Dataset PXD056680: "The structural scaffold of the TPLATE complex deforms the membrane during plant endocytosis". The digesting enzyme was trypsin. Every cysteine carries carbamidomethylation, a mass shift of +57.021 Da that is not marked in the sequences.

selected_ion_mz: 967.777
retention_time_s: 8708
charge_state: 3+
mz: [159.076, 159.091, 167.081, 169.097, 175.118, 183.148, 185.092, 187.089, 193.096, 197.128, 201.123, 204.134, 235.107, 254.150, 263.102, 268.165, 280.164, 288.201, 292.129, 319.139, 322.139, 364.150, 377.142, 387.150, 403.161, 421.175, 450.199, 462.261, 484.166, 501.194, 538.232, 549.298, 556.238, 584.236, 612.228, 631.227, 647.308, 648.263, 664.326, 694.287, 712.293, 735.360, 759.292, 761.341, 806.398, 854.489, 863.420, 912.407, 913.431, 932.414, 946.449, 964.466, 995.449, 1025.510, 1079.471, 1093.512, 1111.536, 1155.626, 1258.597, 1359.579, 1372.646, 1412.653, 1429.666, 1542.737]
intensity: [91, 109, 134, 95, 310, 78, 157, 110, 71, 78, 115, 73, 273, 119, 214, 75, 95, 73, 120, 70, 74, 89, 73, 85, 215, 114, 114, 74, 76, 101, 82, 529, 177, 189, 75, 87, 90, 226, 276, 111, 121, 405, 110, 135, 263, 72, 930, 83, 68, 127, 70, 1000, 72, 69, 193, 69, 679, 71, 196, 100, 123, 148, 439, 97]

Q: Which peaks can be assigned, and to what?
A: [(175.118, "y1 +R"), (288.201, "y2 +L"), (462.261, "y4 +SS"), (549.298, "y5 +S"), (664.326, "y6 +D"), (735.360, "y7 +A"), (806.398, "y8 +A"), (863.420, "y9 +G"), (964.466, "y10 +T"), (1111.536, "y11 +F"), (1258.597, "y12 +F"), (1372.646, "y13 +N"), (1429.666, "y14 +G"), (1542.737, "y15 +I"), (263.102, "b2 +DF"), (364.150, "b3 +T"), (421.175, "b4 +G"), (584.236, "b5 +Y"), (712.293, "b6 +Q"), (946.449, "y10-H2O"), (1093.512, "y11-H2O"), (1412.653, "y14-NH3"), (403.161, "b4-H2O"), (694.287, "b6-H2O"), (235.107, "a2"), (556.238, "a5"), (159.076, "internal-TG"), (167.081, "internal-PS-H2O"), (185.092, "internal-PS"), (201.123, "internal-SL"), (292.129, "internal-YQ"), (319.139, "internal-GNF"), (322.139, "internal-TGY"), (377.142, "internal-DNF"), (387.150, "internal-PSSD"), (450.199, "internal-TGYQ"), (501.194, "internal-PSSDN"), (648.263, "internal-PSSDNF")]

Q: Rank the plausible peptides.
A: DFTGYQPSSDNFIGNFFTGAADSSSLR
Posterior probability: 90%